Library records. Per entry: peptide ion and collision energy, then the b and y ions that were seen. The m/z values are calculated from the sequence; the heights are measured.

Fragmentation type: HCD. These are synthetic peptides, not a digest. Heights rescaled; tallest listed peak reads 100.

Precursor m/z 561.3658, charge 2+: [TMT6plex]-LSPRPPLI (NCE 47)
<pre>
[439.292, 100] <y4>
[430.286, 91] <b2>
[343.254, 43] <b1>
[342.239, 34] <y3>
[779.477, 14] <y7>
[692.445, 11] <y6>
[245.186, 9] <y2>
[780.493, 4] <b5>
[132.102, 2] <y1>
[390.750, 2] <b5^2+>
[595.393, 2] <y5>
[683.440, 2] <b4>
[390.242, 1] <y7^2+>
</pre>

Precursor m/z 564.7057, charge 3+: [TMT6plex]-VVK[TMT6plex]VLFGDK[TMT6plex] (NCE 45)
<pre>
[376.276, 100] <y1>
[329.239, 79] <b1>
[393.286, 59] <b3^2+>
[695.393, 50] <y4>
[428.307, 45] <b2>
[548.324, 42] <y3>
[808.477, 36] <y5>
[442.820, 35] <b4^2+>
[907.545, 22] <y6>
[499.362, 20] <b5^2+>
[491.303, 12] <y2>
[785.565, 11] <b3>
[658.921, 10] <b8^2+>
[682.439, 10] <y8^2+>
[632.905, 7] <y7^2+>
[884.633, 6] <b4>
[572.897, 4] <b6^2+>
[997.717, 2] <b5>
</pre>

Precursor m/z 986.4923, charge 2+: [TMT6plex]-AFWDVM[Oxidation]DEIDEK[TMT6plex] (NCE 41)
<pre>
[749.382, 100] <b4>
[301.207, 74] <b1>
[505.318, 57] <y2>
[448.276, 56] <b2>
[376.276, 35] <y1>
[620.345, 20] <y3>
[634.355, 15] <b3>
[848.450, 14] <b5>
[862.472, 14] <y5>
[733.429, 10] <y4>
[1110.513, 1] <b7>
</pre>